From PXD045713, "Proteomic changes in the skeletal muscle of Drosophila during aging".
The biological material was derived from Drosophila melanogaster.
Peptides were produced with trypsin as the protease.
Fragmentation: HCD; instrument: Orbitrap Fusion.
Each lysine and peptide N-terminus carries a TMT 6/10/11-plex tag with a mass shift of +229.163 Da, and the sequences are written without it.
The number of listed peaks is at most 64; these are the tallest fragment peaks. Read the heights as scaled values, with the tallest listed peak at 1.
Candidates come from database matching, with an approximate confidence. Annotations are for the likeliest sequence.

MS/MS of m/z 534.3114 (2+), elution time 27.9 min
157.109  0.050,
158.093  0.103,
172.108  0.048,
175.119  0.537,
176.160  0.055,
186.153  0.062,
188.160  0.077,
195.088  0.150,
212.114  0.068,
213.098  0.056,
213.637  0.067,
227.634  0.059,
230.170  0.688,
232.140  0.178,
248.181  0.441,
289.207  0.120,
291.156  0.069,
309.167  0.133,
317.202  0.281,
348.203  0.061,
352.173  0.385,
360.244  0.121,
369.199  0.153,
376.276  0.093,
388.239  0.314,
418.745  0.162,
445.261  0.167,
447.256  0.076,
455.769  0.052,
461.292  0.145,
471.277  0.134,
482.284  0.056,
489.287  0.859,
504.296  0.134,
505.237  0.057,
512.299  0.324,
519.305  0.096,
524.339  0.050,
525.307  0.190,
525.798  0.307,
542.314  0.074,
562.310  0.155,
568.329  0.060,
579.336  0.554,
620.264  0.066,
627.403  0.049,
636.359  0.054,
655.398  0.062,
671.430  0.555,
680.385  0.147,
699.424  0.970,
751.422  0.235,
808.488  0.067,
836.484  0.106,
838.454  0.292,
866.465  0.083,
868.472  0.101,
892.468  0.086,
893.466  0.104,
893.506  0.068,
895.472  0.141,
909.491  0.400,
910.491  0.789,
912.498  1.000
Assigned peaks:
157.109  y1-H2O
158.093  y1-NH3
175.119  y1
195.088  internal-HG
230.170  intact tag
232.140  y2
289.207  a1
317.202  b1
348.203  internal-PIH
352.173  y3-NH3
360.244  a2
369.199  y3
388.239  b2
418.745  b6^2+
447.256  b7^2+
461.292  a3
471.277  b3-H2O
482.284  y4
489.287  b3
525.307  precursor-H2O^2+
525.798  precursor-NH3^2+
562.310  y5-NH3
568.329  b4-H2O
579.336  y5
671.430  a5
680.385  y6
699.424  b5
751.422  y7
808.488  a6
836.484  b6
893.506  b7
Call: SATPIHGR
Confidence in the match: 99%
PTMs: only the fixed ones
Monoisotopic mass: 1066.6086 Da
Mass error: -0.4 ppm
Backbone bonds with an ion: 7 of 7
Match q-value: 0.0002
Protein match: Stretchin-Mlck, isoform R (Strn-Mlck, A1ZA73)
Residues: 48-55
Stretches of unproven order: none